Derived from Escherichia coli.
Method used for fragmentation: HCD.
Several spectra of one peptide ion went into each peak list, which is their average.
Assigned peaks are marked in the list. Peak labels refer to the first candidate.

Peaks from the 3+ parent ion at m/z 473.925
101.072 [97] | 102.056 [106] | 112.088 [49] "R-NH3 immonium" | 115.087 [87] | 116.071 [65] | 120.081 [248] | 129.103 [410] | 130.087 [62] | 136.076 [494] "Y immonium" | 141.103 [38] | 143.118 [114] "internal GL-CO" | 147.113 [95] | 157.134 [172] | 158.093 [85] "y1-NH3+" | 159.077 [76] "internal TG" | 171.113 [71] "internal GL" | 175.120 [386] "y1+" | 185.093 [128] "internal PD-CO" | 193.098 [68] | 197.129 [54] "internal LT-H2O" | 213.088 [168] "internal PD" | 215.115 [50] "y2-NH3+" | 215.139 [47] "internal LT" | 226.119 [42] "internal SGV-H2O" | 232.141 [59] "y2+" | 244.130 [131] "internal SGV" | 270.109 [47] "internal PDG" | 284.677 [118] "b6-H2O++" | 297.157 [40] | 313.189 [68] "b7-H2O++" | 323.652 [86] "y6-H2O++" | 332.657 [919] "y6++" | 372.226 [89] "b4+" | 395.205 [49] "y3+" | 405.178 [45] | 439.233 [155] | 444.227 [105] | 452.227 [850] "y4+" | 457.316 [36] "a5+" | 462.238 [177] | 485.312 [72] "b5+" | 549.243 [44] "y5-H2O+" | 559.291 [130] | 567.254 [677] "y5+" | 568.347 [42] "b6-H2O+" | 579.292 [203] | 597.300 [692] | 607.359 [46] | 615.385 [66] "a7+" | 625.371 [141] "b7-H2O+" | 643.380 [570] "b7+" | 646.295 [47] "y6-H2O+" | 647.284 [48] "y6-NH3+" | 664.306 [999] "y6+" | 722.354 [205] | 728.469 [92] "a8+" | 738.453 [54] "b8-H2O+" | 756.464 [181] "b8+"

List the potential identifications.
KSGVLTGLPDGYGR (confidence 99%)

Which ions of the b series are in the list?
b4, b5, b7 and b8.